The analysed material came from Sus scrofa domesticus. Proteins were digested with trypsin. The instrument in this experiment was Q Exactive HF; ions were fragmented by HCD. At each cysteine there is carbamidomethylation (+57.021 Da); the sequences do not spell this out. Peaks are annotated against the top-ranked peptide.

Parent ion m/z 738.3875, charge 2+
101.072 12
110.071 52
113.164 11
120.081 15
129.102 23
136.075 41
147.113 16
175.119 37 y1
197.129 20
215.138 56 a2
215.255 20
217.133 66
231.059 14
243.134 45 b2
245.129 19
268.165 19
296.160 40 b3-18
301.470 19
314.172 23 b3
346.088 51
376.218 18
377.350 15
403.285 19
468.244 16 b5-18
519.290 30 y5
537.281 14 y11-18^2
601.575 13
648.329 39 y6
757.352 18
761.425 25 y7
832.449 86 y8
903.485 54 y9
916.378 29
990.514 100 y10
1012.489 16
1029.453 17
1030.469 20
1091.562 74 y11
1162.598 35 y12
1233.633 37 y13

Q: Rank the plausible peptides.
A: ELAATSAAIETATAR 99%

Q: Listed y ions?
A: y1, y5, y6, y7, y8, y9, y10, y11, y12 and y13.